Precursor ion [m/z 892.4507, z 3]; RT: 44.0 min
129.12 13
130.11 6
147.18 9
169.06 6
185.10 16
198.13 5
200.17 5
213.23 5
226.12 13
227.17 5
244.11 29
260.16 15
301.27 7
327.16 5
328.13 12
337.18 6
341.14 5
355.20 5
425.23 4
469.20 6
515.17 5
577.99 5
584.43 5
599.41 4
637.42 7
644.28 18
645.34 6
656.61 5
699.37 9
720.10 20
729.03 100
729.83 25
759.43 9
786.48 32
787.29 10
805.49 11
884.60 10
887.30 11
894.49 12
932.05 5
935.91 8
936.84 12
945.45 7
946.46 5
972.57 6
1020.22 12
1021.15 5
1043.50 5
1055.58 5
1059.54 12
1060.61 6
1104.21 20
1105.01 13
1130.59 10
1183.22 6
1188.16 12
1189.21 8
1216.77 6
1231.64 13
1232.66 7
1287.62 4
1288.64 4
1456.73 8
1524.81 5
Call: KATPAPAPAPEDELDESEKALAAEPK (99%)
Mods: none
Calculated monoisotopic mass: 2674.3338 Da
Matched intensity: 40%
Bonds covered: 13 of 25
Neutral mass: 2674.330 Da
Fragment matches: 129.12 [y1-H2O] | 147.18 [y1] | 200.17 [b2] | 226.12 [y2-H2O] | 244.11 [y2] | 301.27 [b3] | 355.20 [y3-H2O] | 469.20 [b5] | 515.17 [y5] | 637.42 [b7] | 644.28 [y12^2] | 699.37 [y7] | 786.48 [y23-H2O^3] | 805.49 [b9] | 884.60 [b10-H2O] | 887.30 [y16^2] | 935.91 [y17^2] | 1020.22 [y19^2] | 1043.50 [y10] | 1055.58 [y20^2] | 1104.21 [y21^2] | 1130.59 [y22-H2O^2] | 1188.16 [y23^2] | 1216.77 [b24^2] | 1287.62 [y12] | 1288.64 [y12 isotope]

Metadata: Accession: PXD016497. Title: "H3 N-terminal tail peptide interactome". Material from Xenopus laevis was analysed. Conditions of this sample: material: egg extract; extract: biotinylated H3.3 N-terminal tail peptide pull-down, streptavidin beads. The proteins were cleaved with trypsin. The fragmentation method was HCD, and the measurements were made on Orbitrap Fusion. The fragment scans are low resolution (about ±0.5 m/z).